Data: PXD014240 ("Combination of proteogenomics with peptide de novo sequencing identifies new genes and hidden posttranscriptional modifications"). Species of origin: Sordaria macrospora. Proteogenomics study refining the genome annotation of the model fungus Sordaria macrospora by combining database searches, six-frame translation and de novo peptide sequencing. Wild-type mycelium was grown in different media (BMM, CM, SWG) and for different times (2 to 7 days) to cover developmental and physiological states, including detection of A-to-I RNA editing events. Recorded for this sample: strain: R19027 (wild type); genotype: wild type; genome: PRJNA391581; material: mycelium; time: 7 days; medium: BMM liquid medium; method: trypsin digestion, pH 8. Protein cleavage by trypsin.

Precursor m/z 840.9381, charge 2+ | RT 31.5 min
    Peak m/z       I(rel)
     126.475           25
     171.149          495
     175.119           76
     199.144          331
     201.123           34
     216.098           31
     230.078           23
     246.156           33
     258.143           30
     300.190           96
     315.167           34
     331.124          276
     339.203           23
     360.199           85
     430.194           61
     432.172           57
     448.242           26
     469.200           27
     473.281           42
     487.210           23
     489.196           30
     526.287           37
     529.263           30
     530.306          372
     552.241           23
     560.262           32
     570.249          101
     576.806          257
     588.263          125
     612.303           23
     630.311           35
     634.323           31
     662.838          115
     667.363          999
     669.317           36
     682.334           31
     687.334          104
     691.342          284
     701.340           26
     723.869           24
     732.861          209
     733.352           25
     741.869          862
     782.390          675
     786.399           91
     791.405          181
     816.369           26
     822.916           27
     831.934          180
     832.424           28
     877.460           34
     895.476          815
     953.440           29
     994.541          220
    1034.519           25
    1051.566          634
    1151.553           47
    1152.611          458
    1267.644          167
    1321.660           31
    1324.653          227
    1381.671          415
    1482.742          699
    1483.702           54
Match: VVTGGDTGVIDHGLNAR - 0.99
Theoretical neutral mass: 1679.8591 Da
Cleavages seen: 16 of 16
Organism: Sordaria macrospora
Precursor neutral mass: 1679.862 Da
Fragment annotation:
- 667.363: y6
- 741.869: y15(2+)
- 895.476: y8
- 1482.742: y15
- 782.390: y7
- 1051.566: y10
- 171.149: a2
- 1152.611: y11
- 1381.671: y14
- 530.306: y5
- 199.144: b2
- 691.342: y14(2+)
- 331.124: internal TGGD
- 576.806: y11(2+)
- 1324.653: y13
- 994.541: y9
- 732.861: y15-H2O(2+)
- 791.405: y16(2+)
- 831.934: prec-H2O(2+)
- 1267.644: y12
- 662.838: y13(2+)
- 687.334: b8
- 300.190: b3
- 786.399: b9
- 360.199: y3
- 175.119: y1
- 473.281: y4
- 526.287: y10(2+)
- 669.317: b8-H2O
- 630.311: b7
- 877.460: y8-H2O
- 315.167: internal VTGG
- 201.123: internal VT
- 246.156: y2
- 634.323: y12(2+)
- 682.334: y14-H2O(2+)
- 216.098: internal TGG
- 1321.660: b14
- 258.143: internal VTG
- 529.263: b6
- 832.424: prec-NH3(2+)
- 448.242: y8(2+)
- 733.352: y15-NH3(2+)
- 612.303: b7-H2O
- 230.078: internal GGD
- 339.203: b4-H2O